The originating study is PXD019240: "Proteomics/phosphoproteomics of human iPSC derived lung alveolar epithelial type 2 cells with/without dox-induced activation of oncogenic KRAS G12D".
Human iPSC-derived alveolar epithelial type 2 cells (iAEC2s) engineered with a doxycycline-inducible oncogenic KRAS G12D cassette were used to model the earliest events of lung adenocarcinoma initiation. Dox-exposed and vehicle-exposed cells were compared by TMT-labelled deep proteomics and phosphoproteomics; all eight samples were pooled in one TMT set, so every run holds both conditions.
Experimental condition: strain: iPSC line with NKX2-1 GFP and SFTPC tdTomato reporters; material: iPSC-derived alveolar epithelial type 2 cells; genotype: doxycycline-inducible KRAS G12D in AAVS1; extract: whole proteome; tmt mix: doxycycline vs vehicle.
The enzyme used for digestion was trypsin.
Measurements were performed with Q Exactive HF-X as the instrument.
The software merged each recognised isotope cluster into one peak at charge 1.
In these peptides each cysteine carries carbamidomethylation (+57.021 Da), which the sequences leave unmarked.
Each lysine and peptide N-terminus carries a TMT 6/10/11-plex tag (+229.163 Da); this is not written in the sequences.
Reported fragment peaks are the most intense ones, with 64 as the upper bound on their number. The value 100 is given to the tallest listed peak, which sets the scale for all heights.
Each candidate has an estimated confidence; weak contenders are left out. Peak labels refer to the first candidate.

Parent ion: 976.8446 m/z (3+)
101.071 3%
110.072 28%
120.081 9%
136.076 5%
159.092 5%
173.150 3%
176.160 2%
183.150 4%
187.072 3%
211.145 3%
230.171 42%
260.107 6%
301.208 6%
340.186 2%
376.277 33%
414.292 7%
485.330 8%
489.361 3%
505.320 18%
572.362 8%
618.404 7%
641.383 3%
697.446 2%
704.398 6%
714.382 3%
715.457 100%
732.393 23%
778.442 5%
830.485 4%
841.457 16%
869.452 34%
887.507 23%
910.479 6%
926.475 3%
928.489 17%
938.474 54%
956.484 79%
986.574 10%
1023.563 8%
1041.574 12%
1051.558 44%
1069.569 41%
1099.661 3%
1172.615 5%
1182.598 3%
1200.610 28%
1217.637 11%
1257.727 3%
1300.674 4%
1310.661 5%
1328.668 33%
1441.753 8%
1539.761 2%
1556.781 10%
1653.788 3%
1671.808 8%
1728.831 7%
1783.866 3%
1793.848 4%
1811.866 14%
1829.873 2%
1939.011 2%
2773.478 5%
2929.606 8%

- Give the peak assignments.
  101.071	imm Q
110.072	imm H
183.150	int. PL-CO
211.145	int. PL
230.171	cleaved tag
260.107	int. MQ
301.208	b1
340.186	int. PLE
376.277	y1
414.292	b2
485.330	b3
505.320	y2
572.362	b4
618.404	y3
697.446	y4-H2O
704.398	a5
714.382	b5-H2O
715.457	y4
732.393	b5
830.485	y5
841.457	a6
869.452	b6
887.507	y6
928.489	a7
938.474	b7-H2O
956.484	b7
986.574	y7
1041.574	a8
1051.558	b8-H2O
1069.569	b8
1099.661	y8
1172.615	a9
1182.598	b9-H2O
1200.610	b9
1257.727	y10
1300.674	a10
1310.661	b10-H2O
1328.668	b10
1441.753	b11
1539.761	b12-NH3
1556.781	b12
1653.788	b13-H2O
1671.808	b13
1728.831	b14
1811.866	b15-H2O
1829.873	b15

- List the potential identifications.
  - ALASCHSLMQLDDGTLVGDPLEK (99%)

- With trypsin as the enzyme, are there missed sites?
  None.